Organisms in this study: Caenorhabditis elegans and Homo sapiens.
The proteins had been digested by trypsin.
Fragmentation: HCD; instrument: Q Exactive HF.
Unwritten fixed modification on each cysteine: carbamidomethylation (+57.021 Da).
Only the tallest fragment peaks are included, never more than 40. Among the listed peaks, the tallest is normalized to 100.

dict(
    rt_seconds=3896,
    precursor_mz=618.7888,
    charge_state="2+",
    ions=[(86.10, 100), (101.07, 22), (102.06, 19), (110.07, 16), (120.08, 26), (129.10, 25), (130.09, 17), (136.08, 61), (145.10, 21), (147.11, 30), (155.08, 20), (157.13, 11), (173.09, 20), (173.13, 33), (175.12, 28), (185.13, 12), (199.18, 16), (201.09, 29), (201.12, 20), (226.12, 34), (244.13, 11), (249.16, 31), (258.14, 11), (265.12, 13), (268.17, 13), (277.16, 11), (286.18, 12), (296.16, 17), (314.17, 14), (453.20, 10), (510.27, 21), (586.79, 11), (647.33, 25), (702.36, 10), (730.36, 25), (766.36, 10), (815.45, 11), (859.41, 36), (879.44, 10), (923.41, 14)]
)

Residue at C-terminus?
It is arginine (R).

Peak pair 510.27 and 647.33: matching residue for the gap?
The residue matching the gap of 137.06 is histidine (H), residue mass 137.06.

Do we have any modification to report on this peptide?
Yes. Present: acetylation on the N-terminus and oxidation on M5.

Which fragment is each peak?
| m/z | ion |
|---|---|
| 175.12 | y1 |
| 510.27 | y4 |
| 647.33 | y5 |
| 923.41 | y7 |
| 201.09 | b2 |
| 314.17 | b3 |
| 730.36 | y6-64 |
| 859.41 | y7-64 |
| 453.20 | y7-18^2+ |
| 296.16 | b3-18 |
| 173.09 | a2 |
| 286.18 | a3 |
| 586.79 | precursor-64^2+ |
| 86.10 | immonium L/I |
| 102.06 | immonium E |
| 110.07 | immonium H |
| 120.08 | immonium F |

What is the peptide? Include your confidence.
(ac)-ASIEM(ox)HSFTR (confident)

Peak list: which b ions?
b2 and b3.

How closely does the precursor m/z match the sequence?
Compared with the calculated m/z (618.7875), the error amounts to +2.1 ppm.

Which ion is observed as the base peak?
The peak at m/z 86.10 is assigned to immonium L/I, which represents the immonium ion of leucine or isoleucine.